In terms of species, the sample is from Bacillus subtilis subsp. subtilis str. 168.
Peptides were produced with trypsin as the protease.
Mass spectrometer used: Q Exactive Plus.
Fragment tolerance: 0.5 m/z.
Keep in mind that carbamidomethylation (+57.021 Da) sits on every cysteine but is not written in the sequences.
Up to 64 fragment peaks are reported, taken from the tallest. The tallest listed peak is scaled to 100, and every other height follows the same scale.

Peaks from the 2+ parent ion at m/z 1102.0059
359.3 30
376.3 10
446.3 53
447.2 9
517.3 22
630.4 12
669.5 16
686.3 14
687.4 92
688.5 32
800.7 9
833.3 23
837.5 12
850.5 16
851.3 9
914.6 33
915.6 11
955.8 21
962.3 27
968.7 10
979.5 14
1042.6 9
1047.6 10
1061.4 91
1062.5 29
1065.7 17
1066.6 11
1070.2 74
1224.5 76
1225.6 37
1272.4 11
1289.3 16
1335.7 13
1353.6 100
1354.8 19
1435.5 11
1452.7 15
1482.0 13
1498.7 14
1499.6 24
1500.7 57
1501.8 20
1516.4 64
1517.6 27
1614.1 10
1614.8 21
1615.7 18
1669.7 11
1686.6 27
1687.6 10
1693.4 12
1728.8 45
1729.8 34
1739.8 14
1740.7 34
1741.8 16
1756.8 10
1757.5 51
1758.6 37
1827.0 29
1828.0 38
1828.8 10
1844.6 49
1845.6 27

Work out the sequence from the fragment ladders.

The precursor m/z of 1102.0059 at charge 2+ translates to a neutral mass of 2201.997 Da.

From the C-terminus, the y series, with water plus one proton (19.018) as its origin:
y 359.3: +340.3 = an open gap
y 446.3: +87.0 = S
y 517.3: +71.0 = A
y 630.4: +113.1 = L/I
y 687.4: +57.0 = G
y 800.7: +113.3 = L/I
y 914.6: +113.9 = N
y 1061.4: +146.8 = a mass that would fit F, or M(+15.99)
y 1224.5: +163.1 = Y
y 1353.6: +129.1 = E
y 1500.7: +147.1 = F
y 1614.8: +114.1 = N
y 1728.8: +114.0 = N
y 1828.0: +99.2 = V
Whole peptide (MH+) minus the last y ion: 375.0 = an open gap

From the N-terminus, the b series, with one proton (1.007) as its origin:
b 376.3: +375.3 = an open gap
b 850.5: +474.2 = an open gap
b 979.5: +129.0 = E
b 1289.3: +309.8 = a gap, perhaps F + Y, or M(+15.99) + Y
b 1516.4: +227.1 = a gap, perhaps A + R, or K/Q + V, or L/I + N
b 1686.6: +170.2 = a gap, perhaps A + V, or G + L/I
b 1757.5: +70.9 = A
b 1844.6: +87.1 = S
From the last b ion to the whole peptide (MH+ - H2O): 340.4 = an open gap

Partial sequence: <gap 375.3>VNNFEY<gap 146.8>NLGLAS<gap 340.3>. L stands for leucine or isoleucine, which have the same mass.

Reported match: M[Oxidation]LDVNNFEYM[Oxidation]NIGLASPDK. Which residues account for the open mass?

The gap of 375.3 is M[Oxidation]LD, calculated 375.146.
The gap of 146.8 is M[Oxidation], calculated 147.035.
The gap of 340.3 is PDK, calculated 340.175.
Calculated mass 2201.997 Da; observed 2201.997 Da.

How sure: confident, 99%
What each peak is: y3 +PDK = 359.3, y4 +S = 446.3, y5 +A = 517.3, y6 +L = 630.4, y7 +G = 687.4, y8 +I = 800.7, y9 +N = 914.6, y10 +M[Oxidation] = 1061.4, y11 +Y = 1224.5, y12 +E = 1353.6, y13 +F = 1500.7, y14 +N = 1614.8, y15 +N = 1728.8, y16 +V = 1828.0, b3 +M[Oxidation]LD = 376.3, b7 = 850.5, b8 +E = 979.5, b10 +YM[Oxidation] = 1289.3, b12 +NI = 1516.4, b14 +GL = 1686.6, b15 +A = 1757.5, b16 +S = 1844.6, y12-H2O = 1335.7, b6-NH3 = 686.3, b7-NH3 = 833.3, b8-NH3 = 962.3, b10-NH3 = 1272.4, b12-H2O = 1498.7, b12-NH3 = 1499.6, b14-NH3 = 1669.7, b15-H2O = 1739.8, b15-NH3 = 1740.7, y7 13C = 688.5, b7 13C = 851.3, y9 13C = 915.6, y10 13C = 1062.5, y11 13C = 1225.6, y12 13C = 1354.8, y13 13C = 1501.8, b12 13C = 1517.6, y14 13C = 1615.7, b14 13C = 1687.6, y15 13C = 1729.8, b15-NH3 13C = 1741.8, b15 13C = 1758.6, y16 13C = 1828.8, b16 13C = 1845.6